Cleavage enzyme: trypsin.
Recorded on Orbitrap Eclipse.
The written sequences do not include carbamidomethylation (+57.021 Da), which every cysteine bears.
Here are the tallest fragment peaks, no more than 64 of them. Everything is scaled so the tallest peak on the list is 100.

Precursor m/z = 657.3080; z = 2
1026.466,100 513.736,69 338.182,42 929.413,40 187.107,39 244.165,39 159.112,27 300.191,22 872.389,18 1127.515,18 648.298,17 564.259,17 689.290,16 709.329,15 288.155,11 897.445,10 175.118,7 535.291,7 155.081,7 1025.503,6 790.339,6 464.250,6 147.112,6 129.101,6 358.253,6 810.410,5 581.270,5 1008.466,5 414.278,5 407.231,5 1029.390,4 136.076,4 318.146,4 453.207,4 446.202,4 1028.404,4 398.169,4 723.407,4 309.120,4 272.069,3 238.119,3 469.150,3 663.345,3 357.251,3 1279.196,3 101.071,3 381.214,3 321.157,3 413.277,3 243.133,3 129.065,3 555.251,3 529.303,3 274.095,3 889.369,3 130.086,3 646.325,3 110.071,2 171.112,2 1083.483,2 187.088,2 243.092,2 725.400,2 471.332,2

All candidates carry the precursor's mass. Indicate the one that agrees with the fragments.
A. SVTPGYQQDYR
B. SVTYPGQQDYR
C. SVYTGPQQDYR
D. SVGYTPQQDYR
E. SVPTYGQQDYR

It is A, SVTPGYQQDYR. For the b and y ions, the match counts are 13 for A, 11 for B, 8 for C, 8 for D and 9 for E.

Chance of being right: 99%
Fragment annotation:
imm(Q): 101.07
imm(Y): 136.08
internal PG: 155.08
a2: 159.11
y1: 175.12
b2: 187.11
b3: 288.16
internal PGY: 318.15
y2-NH3: 321.16
y2: 338.18
internal PGYQ: 446.20
y3: 453.21
y8^2: 513.74
y9-H2O^2: 555.25
y9^2: 564.26
y4: 581.27
precursor-H2O^2: 648.30
internal PGYQQD: 689.29
y5: 709.33
y6: 872.39
y7: 929.41
y8-H2O: 1008.47
y8: 1026.47
y9: 1127.52